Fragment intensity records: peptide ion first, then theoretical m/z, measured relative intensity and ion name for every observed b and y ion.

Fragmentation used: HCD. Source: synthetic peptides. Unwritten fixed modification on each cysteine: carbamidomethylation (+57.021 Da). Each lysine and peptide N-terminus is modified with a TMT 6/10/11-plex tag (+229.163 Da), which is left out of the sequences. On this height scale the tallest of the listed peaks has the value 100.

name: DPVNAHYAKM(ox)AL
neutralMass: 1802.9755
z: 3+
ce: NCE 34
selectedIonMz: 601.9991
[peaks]
MZ:132.102 | I:1 | ion:y(1) / MZ:203.139 | I:1 | ion:y(2) / MZ:345.197 | I:55 | ion:b(1) /
MZ:350.174 | I:2 | ion:y(3) / MZ:432.232 | I:89 | ion:b(6)++ / MZ:442.250 | I:15 | ion:b(2) /
MZ:471.270 | I:2 | ion:y(6)++ / MZ:513.764 | I:35 | ion:b(7)++ / MZ:539.799 | I:11 | ion:y(7)++ /
MZ:541.318 | I:24 | ion:b(3) / MZ:549.282 | I:22 | ion:b(8)++ / MZ:575.318 | I:7 | ion:y(8)++ /
MZ:632.339 | I:1 | ion:y(9)++ / MZ:655.361 | I:52 | ion:b(4) / MZ:707.432 | I:8 | ion:y(4) /
MZ:726.398 | I:100 | ion:b(5) / MZ:727.911 | I:2 | ion:b(9)++ / MZ:730.400 | I:5 | ion:y(11)++ /
MZ:778.469 | I:17 | ion:y(5) / MZ:863.457 | I:6 | ion:b(6) / MZ:941.533 | I:14 | ion:y(6) /
MZ:1026.521 | I:1 | ion:b(7) / MZ:1078.592 | I:2 | ion:y(7)

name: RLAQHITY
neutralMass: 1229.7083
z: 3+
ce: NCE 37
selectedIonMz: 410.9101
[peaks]
MZ:182.081 | I:37 | ion:y(1) / MZ:193.639 | I:2 | ion:b(1)++ / MZ:283.129 | I:15 | ion:y(2) /
MZ:285.700 | I:6 | ion:b(3)++ / MZ:349.729 | I:57 | ion:b(4)++ / MZ:386.271 | I:5 | ion:b(1) /
MZ:418.259 | I:100 | ion:b(5)++ / MZ:474.801 | I:4 | ion:b(6)++ / MZ:499.355 | I:2 | ion:b(2) /
MZ:570.393 | I:15 | ion:b(3) / MZ:698.451 | I:82 | ion:b(4) / MZ:835.510 | I:12 | ion:b(5)

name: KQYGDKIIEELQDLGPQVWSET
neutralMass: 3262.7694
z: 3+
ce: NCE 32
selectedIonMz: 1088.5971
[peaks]
MZ:249.108 | I:6 | ion:y(2) / MZ:336.140 | I:6 | ion:y(3) / MZ:522.219 | I:12 | ion:y(4) /
MZ:525.803 | I:12 | ion:b(5)++ / MZ:587.428 | I:7 | ion:b(1) / MZ:621.288 | I:4 | ion:y(5) /
MZ:704.432 | I:4 | ion:b(6)++ / MZ:715.487 | I:1 | ion:b(2) / MZ:760.974 | I:15 | ion:b(7)++ /
MZ:817.516 | I:19 | ion:b(8)++ / MZ:846.399 | I:9 | ion:y(7) / MZ:903.421 | I:4 | ion:y(8) /
MZ:946.558 | I:31 | ion:b(10)++ / MZ:1003.100 | I:22 | ion:b(11)++ / MZ:1050.598 | I:15 | ion:b(5) /
MZ:1067.130 | I:25 | ion:b(12)++ / MZ:1124.643 | I:100 | ion:b(13)++ / MZ:1181.185 | I:56 | ion:b(14)++ /
MZ:1209.696 | I:65 | ion:b(15)++ / MZ:1322.252 | I:18 | ion:b(17)++ / MZ:1371.786 | I:10 | ion:b(18)++